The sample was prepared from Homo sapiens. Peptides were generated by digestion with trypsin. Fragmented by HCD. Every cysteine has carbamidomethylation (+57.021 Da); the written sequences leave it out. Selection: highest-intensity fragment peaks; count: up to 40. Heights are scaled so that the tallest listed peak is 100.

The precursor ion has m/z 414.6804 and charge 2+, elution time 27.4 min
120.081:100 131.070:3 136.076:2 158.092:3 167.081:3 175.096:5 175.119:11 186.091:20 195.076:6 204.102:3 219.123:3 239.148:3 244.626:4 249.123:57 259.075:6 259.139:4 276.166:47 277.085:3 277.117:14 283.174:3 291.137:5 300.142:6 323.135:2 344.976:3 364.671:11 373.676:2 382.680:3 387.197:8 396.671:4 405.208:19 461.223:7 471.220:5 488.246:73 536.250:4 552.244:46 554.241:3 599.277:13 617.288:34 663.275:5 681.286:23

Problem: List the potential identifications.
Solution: FEM(+15.99)ETR, 99%

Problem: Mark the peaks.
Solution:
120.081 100 F immonium
131.070 3 unassigned
136.076 2 unassigned
158.092 3 y1-NH3
167.081 3 unassigned
175.096 5 unassigned
175.119 11 y1
186.091 20 unassigned
195.076 6 unassigned
204.102 3 unassigned
219.123 3 unassigned
239.148 3 unassigned
244.626 4 unassigned
249.123 57 a2
259.075 6 int. EM(+15.99)-H2O
259.139 4 y2-NH3
276.166 47 y2
277.085 3 int. EM(+15.99)
277.117 14 b2
283.174 3 unassigned
291.137 5 unassigned
300.142 6 unassigned
323.135 2 unassigned
344.976 3 unassigned
364.671 11 unassigned
373.676 2 unassigned
382.680 3 precursor-CH4SO^2
387.197 8 y3-H2O
396.671 4 unassigned
405.208 19 y3
461.223 7 unassigned
471.220 5 unassigned
488.246 73 y4-CH4SO
536.250 4 unassigned
552.244 46 y4
554.241 3 unassigned
599.277 13 unassigned
617.288 34 y5-CH4SO
663.275 5 y5-H2O
681.286 23 y5

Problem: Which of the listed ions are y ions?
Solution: y1, y2, y3, y4 and y5.